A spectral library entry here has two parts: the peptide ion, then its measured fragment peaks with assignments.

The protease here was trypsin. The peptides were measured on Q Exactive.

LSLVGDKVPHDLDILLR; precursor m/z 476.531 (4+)
120.081,519;
129.102,550;
130.086,48;
147.113,102;
173.128,999 = a2;
175.119,232 = y1;
176.107,169;
185.165,215;
201.123,470 = b2;
217.133,58;
221.128,92;
226.118,86;
229.118,88 = int(DL);
235.119,172 = int(PH);
244.130,74 = int(DK);
271.176,66 = y2-NH3;
283.140,165;
288.203,119 = y2;
296.197,66 = b3-H2O;
301.150,114 = int(GDK);
328.187,72;
350.144,97 = int(PHD);
375.224,52;
382.208,147;
400.218,301 = int(VGDK);
401.287,129 = y3;
481.276,91;
497.788,181 = y8++;
499.288,130;
514.371,288 = y4;
546.314,217 = y9++;
578.255,136 = int(PHDLD);
629.399,151 = y5;
703.408,70;
742.482,240 = y6;
749.353,54;
804.441,90;
857.507,280 = y7;
994.566,86 = y8;
1091.620,859 = y9
Conf.: very strong, 99%

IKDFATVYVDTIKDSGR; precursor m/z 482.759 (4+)
120.081,256 = immonium F;
129.102,499;
130.086,74;
136.076,999 = immonium Y;
147.113,86;
167.154,72;
173.129,141 = int(TV-CO);
175.119,162 = y1;
183.113,91 = int(TV-H2O);
187.144,103;
201.123,101 = int(TV);
215.102,63 = int(VD);
217.082,81 = int(DT);
235.109,126 = int(DF-CO);
235.144,541 = int(VY-CO);
242.187,60 = b2;
251.654,76;
263.104,105 = int(DF);
263.139,167 = int(VY);
298.140,62 = int(VDT-H2O);
316.150,69 = int(VDT);
319.172,518 = y3;
334.141,63 = int(DFA);
371.240,73;
388.718,89 = y7++;
417.174,59 = y4-NH3;
434.198,283 = y4;
435.192,67;
446.231,255 = y8++;
495.764,187 = y9++;
545.271,88 = y5-NH3;
562.296,374 = y5;
577.295,148 = y10++;
659.304,100;
675.378,174 = y6;
676.372,90 = b6;
776.428,229 = y7;
858.439,71;
891.453,400 = y8;
990.518,127 = y9
Conf.: very strong, 99%

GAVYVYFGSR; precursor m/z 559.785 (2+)
120.081,143 = immonium F;
129.066,76 = b2;
129.102,239;
136.076,999 = immonium Y;
141.102,48;
147.113,71;
158.092,146 = y1-NH3;
175.119,295 = y1;
183.113,187;
186.087,75;
189.087,56;
200.139,53 = a3;
201.123,56;
217.082,82;
228.134,397 = b3;
234.145,68;
235.144,460 = int(VY-CO);
245.124,79 = y2-NH3;
263.139,297 = int(VY);
283.144,91 = int(YF-CO);
292.130,54 = int(FGS);
302.146,128 = y3-NH3;
311.139,56 = int(YF);
319.172,142 = y3;
346.177,57;
363.202,58 = a4;
391.198,67 = b4;
402.234,184;
449.215,143 = y4-NH3;
466.240,232 = y4;
543.288,69;
594.299,58;
598.331,143;
612.278,86 = y5-NH3;
629.304,673 = y5;
669.406,130;
697.399,58;
707.387,47;
728.373,502 = y6;
891.436,519 = y7
Conf.: very strong, 99%

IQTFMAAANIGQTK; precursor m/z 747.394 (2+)
120.081,622 = immonium F;
129.102,999 = y1-H2O;
130.086,313 = y1-NH3;
131.118,490;
136.076,505;
143.082,121 = int(AA);
147.113,514 = y1;
169.134,200;
175.119,125;
186.087,151 = int(AN);
197.129,227;
208.097,149;
212.103,227 = int(QT-H2O);
213.088,99;
221.128,233 = int(TF-CO);
225.123,311 = b2-NH3;
230.114,181 = int(QT);
230.149,108 = y2-H2O;
233.165,98;
240.134,113;
242.150,700 = b2;
248.161,198 = y2;
249.124,204 = int(TF);
260.197,179;
292.130,108;
299.172,131 = int(ANI);
325.187,239 = b3-H2O;
343.197,212 = b3;
343.235,204;
380.160,104;
433.241,597 = y4;
546.325,246 = y5;
660.367,245 = y6;
731.406,293 = y7;
802.444,287 = y8;
873.480,372 = y9;
973.364,94;
1004.519,230 = y10;
1151.593,103 = y11;
1252.639,162 = y12
Conf.: very strong, 99%

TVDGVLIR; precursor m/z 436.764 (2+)
120.081,28;
128.107,103;
129.102,101 = int(GV-CO);
130.086,23;
136.076,19;
147.113,43;
155.118,25;
156.113,16;
157.097,31 = int(GV);
158.092,24 = y1-NH3;
173.128,999 = a2;
175.119,176 = y1;
183.149,20;
199.181,77 = int(LI-CO);
201.123,72 = b2;
227.103,35;
227.176,26 = int(LI);
242.150,17;
244.129,33;
270.180,28 = int(GVL);
271.176,56 = y2-NH3;
272.124,109 = int(VDG);
288.202,28 = y2;
307.144,48;
357.213,37;
374.172,14;
384.261,46 = y3-NH3;
385.207,62 = int(DGVL);
401.289,33 = y3;
406.213,19;
557.377,261 = y5;
574.353,18;
627.384,30;
654.397,23 = y6-H2O;
655.380,81 = y6-NH3;
672.404,457 = y6;
771.475,18 = y7
Conf.: very strong, 99%

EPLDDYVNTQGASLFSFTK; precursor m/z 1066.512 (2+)
120.081,226 = immonium F;
129.102,179 = y1-H2O;
136.076,286 = immonium Y;
147.113,176 = y1;
181.097,227;
183.149,143;
199.107,199 = a2;
201.123,101 = int(SL);
209.092,316 = b2-H2O;
216.098,104 = int(NT);
227.102,94 = b2;
229.118,227 = int(LD);
230.149,93 = y2-H2O;
235.108,95 = int(FS);
248.160,366 = y2;
294.181,367;
322.176,136 = b3-H2O;
326.136,120;
326.171,209 = int(PLD);
327.132,105;
344.145,662 = int(LDD);
391.197,170;
394.125,135 = int(DDY);
395.231,207 = y3;
437.203,414 = b4-H2O;
441.197,244 = int(PLDD);
482.261,494 = y4;
534.219,224;
552.230,999 = b5-H2O;
576.265,92;
629.329,359 = y5;
669.285,104;
687.294,106;
715.292,131 = b6-H2O;
742.415,139 = y6;
829.445,215 = y7;
957.503,267 = y9;
1068.536,99 = y10-NH3;
1186.611,119 = y11;
1300.651,187 = y12
Conf.: very strong, 99%